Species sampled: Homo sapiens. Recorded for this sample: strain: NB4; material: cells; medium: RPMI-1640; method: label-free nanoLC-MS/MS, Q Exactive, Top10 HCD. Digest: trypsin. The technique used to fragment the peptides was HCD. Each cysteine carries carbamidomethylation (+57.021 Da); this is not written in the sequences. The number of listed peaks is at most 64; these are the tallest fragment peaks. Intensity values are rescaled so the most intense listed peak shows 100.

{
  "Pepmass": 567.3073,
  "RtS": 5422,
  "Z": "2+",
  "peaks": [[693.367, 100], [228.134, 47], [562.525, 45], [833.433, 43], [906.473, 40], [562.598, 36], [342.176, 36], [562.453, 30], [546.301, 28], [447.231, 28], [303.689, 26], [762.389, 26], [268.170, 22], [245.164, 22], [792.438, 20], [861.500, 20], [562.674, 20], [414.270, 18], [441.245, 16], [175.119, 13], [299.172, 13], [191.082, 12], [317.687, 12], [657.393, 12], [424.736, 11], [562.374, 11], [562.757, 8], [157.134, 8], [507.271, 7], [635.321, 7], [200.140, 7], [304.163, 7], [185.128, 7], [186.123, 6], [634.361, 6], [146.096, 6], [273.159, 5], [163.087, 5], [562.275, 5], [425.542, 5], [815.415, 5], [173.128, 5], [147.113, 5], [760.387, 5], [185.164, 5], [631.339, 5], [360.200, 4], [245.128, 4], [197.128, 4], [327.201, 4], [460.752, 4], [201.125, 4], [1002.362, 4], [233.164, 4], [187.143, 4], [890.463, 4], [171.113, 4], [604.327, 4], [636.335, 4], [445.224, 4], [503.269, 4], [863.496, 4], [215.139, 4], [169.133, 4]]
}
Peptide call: [Carbamyl]-AINVFVSANR
Match probability: 99%
Modifications: carbamylation on the N-terminus | Formula: C49H80N16O15 | Mass error: +1.0 ppm | Protein: Programmed cell death protein 10 (PDCD10, Q9BUL8) | Measured neutral mass: 1132.600 Da
Explained peaks: [(175.119, "y1"), (360.200, "y3"), (447.231, "y4"), (546.301, "y5"), (693.367, "y6"), (792.438, "y7"), (906.473, "y8"), (228.134, "b2"), (342.176, "b3"), (441.245, "b4"), (445.224, "y8-17^2"), (200.140, "a2"), (327.201, "int(INV)")]